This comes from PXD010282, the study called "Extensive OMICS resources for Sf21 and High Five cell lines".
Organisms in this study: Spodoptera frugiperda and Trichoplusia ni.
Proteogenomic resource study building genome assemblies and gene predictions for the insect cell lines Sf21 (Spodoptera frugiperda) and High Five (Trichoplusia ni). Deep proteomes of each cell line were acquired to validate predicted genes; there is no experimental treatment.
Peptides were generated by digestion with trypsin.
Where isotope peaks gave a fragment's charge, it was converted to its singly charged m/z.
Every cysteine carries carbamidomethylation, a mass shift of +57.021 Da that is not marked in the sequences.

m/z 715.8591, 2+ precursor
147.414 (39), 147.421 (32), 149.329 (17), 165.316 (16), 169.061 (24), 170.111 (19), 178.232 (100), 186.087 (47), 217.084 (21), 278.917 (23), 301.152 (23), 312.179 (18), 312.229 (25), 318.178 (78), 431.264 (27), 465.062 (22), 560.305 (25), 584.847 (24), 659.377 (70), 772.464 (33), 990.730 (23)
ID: ANSEEQIVELNGK
Probability correct: 99%
Could also be: nothing close
Modified residues: none
Elemental formula: C59H99N17O24
Precursor mass error: -0.9 ppm
Intensity explained: 49%
Bonds covered: 6 of 12
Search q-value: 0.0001
Protein match: Transport and Golgi organization protein 1 isoform X1 (LOC113497733, A0A7E5VY16)
Organism: Trichoplusia ni
Neutral mass: 1429.704 Da
Fragment annotation: b2-NH3 169.061; b2 186.087; SE internal 217.084; y3-NH3 301.152; y3 318.178; y4 431.264; y5 560.305; y6 659.377; y7 772.464